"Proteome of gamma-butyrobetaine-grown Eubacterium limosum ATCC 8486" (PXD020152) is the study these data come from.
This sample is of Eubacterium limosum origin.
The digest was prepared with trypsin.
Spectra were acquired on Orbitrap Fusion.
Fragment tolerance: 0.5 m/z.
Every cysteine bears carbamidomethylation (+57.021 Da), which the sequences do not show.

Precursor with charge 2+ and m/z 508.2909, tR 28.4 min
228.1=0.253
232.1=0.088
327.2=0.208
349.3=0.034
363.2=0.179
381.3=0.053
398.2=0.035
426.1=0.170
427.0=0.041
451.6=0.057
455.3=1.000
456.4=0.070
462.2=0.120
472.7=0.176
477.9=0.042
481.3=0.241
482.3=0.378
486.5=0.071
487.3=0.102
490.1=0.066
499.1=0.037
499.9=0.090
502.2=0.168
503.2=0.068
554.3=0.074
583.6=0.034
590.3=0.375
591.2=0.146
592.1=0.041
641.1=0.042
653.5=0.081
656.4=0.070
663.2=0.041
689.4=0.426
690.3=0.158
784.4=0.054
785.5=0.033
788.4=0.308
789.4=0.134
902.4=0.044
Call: INVVQVMGR (99%)
Modifications: none
Mass error: +2.8 ppm
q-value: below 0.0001
Organism: Eubacterium limosum
Annotated peaks:
  232.1 y2 +GR
  363.2 y3 +M
  462.2 y4 +V
  590.3 y5 +Q
  689.4 y6 +V
  788.4 y7 +V
  902.4 y8 +N
  228.1 b2 +IN
  327.2 b3 +V
  426.1 b4 +V
  554.3 b5 +Q
  784.4 b7 +VM
  398.2 a4
  427.0 b4+i
  591.2 y5+i
  690.3 y6+i
  785.5 b7+i
  789.4 y7+i